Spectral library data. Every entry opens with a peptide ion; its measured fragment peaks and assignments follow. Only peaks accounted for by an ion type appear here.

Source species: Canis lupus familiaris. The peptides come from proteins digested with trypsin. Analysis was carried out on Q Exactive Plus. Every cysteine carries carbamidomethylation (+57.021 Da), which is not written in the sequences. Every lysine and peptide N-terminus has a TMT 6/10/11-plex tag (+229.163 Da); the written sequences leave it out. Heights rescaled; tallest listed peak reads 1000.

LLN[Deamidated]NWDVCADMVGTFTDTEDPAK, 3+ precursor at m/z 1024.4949
544.366 | 1000 (y3)
986.512 | 446 (b6)
347.102 | 444 (CAD internal)
230.170 | 357 (tag ion)
376.275 | 341 (y1)
1085.585 | 323 (b7)
120.081 | 251 (F immonium)
571.365 | 244 (b3)
133.043 | 175 (C(cam) immonium)
1431.686 | 172 (b10)
659.396 | 155 (y4)
1105.559 | 154 (y8)
685.409 | 153 (b4)
456.338 | 146 (b2)
159.091 | 122 (W immonium)
343.255 | 116 (b1)
889.483 | 116 (y6)
871.490 | 111 (b5)
104.053 | 106 (M immonium)
1410.695 | 92 (y11)
1004.506 | 86 (y7)
232.075 | 82 (CA internal)
1562.723 | 74 (b11)
447.312 | 72 (y2)
788.429 | 57 (y5)
302.114 | 50 (WD internal)
221.128 | 48 (TF-CO internal)
217.082 | 48 (TD internal)
446.169 | 47 (DVCA internal)
249.124 | 45 (TF internal)
159.077 | 43 (GT internal)
1252.611 | 42 (y9)
Conf.: very high, 98%

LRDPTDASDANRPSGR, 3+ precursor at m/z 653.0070
647.333 | 1000 (precursor-NH3+++)
379.207 | 664 (y7++)
230.170 | 578 (tag ion)
515.757 | 453 (y10++)
672.316 | 334 (y13++)
175.119 | 318 (y1)
647.004 | 257 (precursor-H2O+++)
307.695 | 256 (b3++)
416.225 | 251 (y4)
464.262 | 228 (b6++)
112.087 | 165 (R-NH3 immonium)
597.350 | 164 (b3-NH3)
927.501 | 163 (b6)
614.380 | 151 (b3)
600.805 | 125 (b9++)
232.140 | 121 (y2)
158.092 | 98 (y1-NH3)
1200.597 | 80 (b9)
499.361 | 65 (b2)
720.831 | 65 (y14-H2O++)
343.255 | 52 (b1)
Conf.: very high, 99%